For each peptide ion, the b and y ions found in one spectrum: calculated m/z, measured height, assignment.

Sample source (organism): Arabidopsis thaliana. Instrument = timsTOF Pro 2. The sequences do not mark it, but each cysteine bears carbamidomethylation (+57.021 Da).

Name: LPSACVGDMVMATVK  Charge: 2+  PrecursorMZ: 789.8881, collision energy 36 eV
211.1441	70	b2
298.1761	47	b3
347.2289	73	y3
628.3123	10	b6
648.3749	81	y6
779.4154	74	y7
800.3607	46	b8
931.4012	100	b9
951.4638	62	y9
1050.5322	37	y10
1281.6000	22	y12
1333.5948	83	b13
1368.6320	9	y13

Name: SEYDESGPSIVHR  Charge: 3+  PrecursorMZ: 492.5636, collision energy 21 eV
380.1452	36	b3
383.2219	58	y7++
411.2463	60	y3
426.7379	72	y8++
491.2592	61	y9++
495.1722	39	b4
548.7727	78	y10++
611.3624	33	y5
624.2148	45	b5
630.3044	100	y11++
708.4152	17	y6
765.4366	53	y7
852.4686	34	y8
1065.4371	23	b10

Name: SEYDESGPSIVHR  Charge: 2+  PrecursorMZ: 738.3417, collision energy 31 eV
312.1779	100	y2
495.1722	60	b4
524.3303	76	y4
708.4152	39	y6
711.2468	41	b6
765.4366	47	y7
852.4686	54	y8
952.3530	38	b9
981.5112	77	y9
1065.4371	20	b10
1096.5382	28	y10
1164.5055	48	b11
1259.6014	17	y11
1301.5645	34	b12

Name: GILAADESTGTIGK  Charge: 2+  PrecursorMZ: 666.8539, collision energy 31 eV
204.1343	53	y2
284.1969	100	b3
355.2340	35	b4
418.2660	26	y4
475.2875	90	y5
541.2980	38	b6
576.3351	21	y6
663.3672	41	y7
670.3406	33	b7
757.3727	24	b8
792.4098	64	y8
907.4367	48	y9
978.4738	41	y10
1049.5110	56	y11
1162.5950	43	y12

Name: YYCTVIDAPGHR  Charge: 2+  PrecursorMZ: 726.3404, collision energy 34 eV
312.1779	100	y2
327.1339	50	b2
466.2521	41	y4
487.1646	7	b3
537.2892	57	y5
652.3162	34	y6
765.4002	39	y7
864.4686	74	y8
965.5163	95	y9
1125.5470	44	y10

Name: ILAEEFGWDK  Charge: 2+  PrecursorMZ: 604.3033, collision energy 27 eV
227.1754	100	b2
448.2191	25	y3
505.2405	78	y4
652.3090	28	y5
781.3515	55	y6
910.3941	48	y7
981.4312	40	y8
1094.5153	9	y9

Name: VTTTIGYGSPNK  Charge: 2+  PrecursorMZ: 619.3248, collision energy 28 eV
358.2085	68	y3
403.2187	46	b4
502.2620	45	y5
516.3028	58	b5
665.3253	31	y6
722.3468	60	y7
835.4308	14	y8
936.4785	11	y9
1037.5262	100	y10
1138.5739	17	y11

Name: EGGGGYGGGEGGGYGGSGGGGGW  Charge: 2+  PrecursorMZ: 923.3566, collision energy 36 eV
262.1186	100	y2
376.1616	62	y4
433.1830	55	y5
490.2045	60	y6
521.1990	72	b6
577.2365	31	y7
578.2205	57	b7
634.2580	52	y8
635.2420	43	b8
691.2794	60	y9
821.3060	66	b10
854.3428	34	y10
1025.4071	50	y13
1155.4337	20	b14
1211.4712	59	y15
1212.4552	78	b15
1268.4927	60	y16
1325.5142	24	y17
1584.5946	25	b21
1641.6161	13	b22

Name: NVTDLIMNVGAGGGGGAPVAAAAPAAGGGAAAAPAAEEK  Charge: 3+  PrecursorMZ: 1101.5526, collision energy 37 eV
543.2773	37	b5
644.3250	90	y6
656.3614	41	b6
669.8361	86	y16++
705.3546	71	y17++
715.3621	23	y7
776.3917	86	y19++
786.3992	59	y8
787.4019	93	b7
857.4363	28	y9
901.4448	76	b8
909.9709	67	y22++
928.4734	37	y10
985.4949	28	y11
1000.5132	35	b9
1002.5109	88	y25++
1031.0216	79	y26++
1042.5164	12	y12
1057.5347	38	b10
1088.0431	100	y28++
1099.5378	48	y13
1128.5718	39	b11
1170.5750	41	y14
1242.6147	63	b13
1324.1483	67	y33++
1338.6648	43	y16
1484.7162	34	b17

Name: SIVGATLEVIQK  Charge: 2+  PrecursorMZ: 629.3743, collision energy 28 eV
388.2554	51	y3
729.4505	38	y6
771.4247	63	b8
830.4982	100	y7
901.5353	50	y8
958.5568	76	y9
1057.6252	35	y10